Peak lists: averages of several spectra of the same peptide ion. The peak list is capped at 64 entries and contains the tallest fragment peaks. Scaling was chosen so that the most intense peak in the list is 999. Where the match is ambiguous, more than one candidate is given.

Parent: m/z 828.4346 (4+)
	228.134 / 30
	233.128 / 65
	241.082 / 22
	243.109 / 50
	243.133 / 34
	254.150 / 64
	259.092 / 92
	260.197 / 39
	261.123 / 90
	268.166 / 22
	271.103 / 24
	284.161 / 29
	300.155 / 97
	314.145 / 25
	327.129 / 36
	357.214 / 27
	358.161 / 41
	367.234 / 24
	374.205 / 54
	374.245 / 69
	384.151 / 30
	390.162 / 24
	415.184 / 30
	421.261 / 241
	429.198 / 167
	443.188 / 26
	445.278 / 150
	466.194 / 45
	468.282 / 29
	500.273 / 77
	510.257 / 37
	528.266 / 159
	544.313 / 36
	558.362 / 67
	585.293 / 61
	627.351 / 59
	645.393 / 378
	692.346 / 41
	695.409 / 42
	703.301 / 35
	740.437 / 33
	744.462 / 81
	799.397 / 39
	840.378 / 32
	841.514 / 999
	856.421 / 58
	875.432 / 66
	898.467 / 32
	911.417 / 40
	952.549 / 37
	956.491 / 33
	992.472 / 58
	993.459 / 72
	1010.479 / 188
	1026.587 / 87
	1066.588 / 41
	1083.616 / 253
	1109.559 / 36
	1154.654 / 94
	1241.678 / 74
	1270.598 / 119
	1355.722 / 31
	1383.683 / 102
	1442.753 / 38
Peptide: GIEEVGPN(deam)NVPYIVATITSNSAGGQPVSLANLK
Confidence in the match: 65%
Next best: GIEEVGPNN(deam)VPYIVATITSNSAGGQPVSLANLK (35%)
Source protein: Tryptophanase (tnaA, P0A853); Taxon: Escherichia coli
Fragment matches (first sequence): int. NL (228.134), int. PY-CO (233.128), int. EE-H2O (241.082), int. GGQ (243.109), int. IE (243.133), int. VGP (254.150), int. EE (259.092), y2 (260.197), int. PY (261.123), int. PVS (284.161), b3 (300.155), int. AGGQ (314.145), int. PN(deam)N (327.129), y3-NH3 (357.214), int. EEV (358.161), int. PYI (374.205), int. GPN(deam)N (384.151), int. TSNS (390.162), int. EEVG (415.184), y8^2 (421.261), b4 (429.198), y4 (445.278), int. PVSLA (468.282), a5 (500.273), b5-H2O (510.257), b5 (528.266), int. PYIVA (544.313), y5 (558.362), b6 (585.293), y6 (645.393), y7 (744.462), y8 (841.514), b9 (911.417), y9-NH3 (952.549), b10-H2O (992.472), b10-NH3 (993.459), b10 (1010.479), y10 (1026.587), y11-NH3 (1066.588), y11 (1083.616), y12 (1154.654), y13 (1241.678), b12 (1270.598), y14 (1355.722), b13 (1383.683), y15 (1442.753)

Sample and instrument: This one is from Escherichia coli. Fragmentation used: HCD.